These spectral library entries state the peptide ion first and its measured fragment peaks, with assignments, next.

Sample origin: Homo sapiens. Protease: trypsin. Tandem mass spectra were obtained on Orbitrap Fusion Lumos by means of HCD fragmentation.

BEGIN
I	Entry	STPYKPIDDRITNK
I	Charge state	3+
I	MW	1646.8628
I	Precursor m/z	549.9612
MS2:
136.076 (38.3) (immonium Y), 141.102 (16.6),
143.081 (54.3), 143.118 (7.1),
147.113 (28.6) (y1), 155.082 (7.2),
161.092 (48.0) (a2), 169.097 (33.1),
169.133 (6.2), 173.128 (37.3),
175.119 (45.7), 183.149 (17.4),
185.165 (6.2), 186.124 (11.5),
189.087 (31.4) (b2), 197.128 (18.2),
200.139 (6.4), 201.123 (9.3),
215.139 (15.3), 226.118 (15.2),
233.128 (72.7), 240.134 (100.0),
246.181 (11.7), 261.123 (37.9),
261.157 (8.9) (y2), 266.150 (6.1),
268.129 (6.5) (b3-H2O), 283.176 (31.2),
292.166 (31.0), 304.165 (21.1),
309.192 (6.3), 311.171 (99.3),
337.187 (29.5), 354.214 (9.1),
373.711 (42.7) (y6++), 382.209 (18.5),
389.219 (18.9) (int(PYK)), 408.224 (29.7),
451.266 (17.5), 479.261 (45.2),
486.263 (6.9) (int(DRIT)), 487.268 (14.4) (y12+++),
487.603 (22.3) (y12+++ isotope), 522.303 (27.5),
536.293 (40.8) (y9++), 570.335 (8.5),
600.341 (23.2) (y10++), 637.829 (8.1),
682.374 (9.4), 702.350 (9.0),
730.397 (10.5) (y12++), 730.900 (22.9),
746.414 (16.4) (y6), 770.419 (6.2),
851.369 (10.9), 861.442 (13.9) (y7),
899.459 (9.3), 925.470 (6.7),
926.463 (12.6), 943.482 (9.6),
974.530 (9.1) (y8), 1053.568 (6.4) (y9-H2O),
1054.557 (9.6) (y9-NH3), 1071.578 (77.9) (y9)
END
Probability: 99%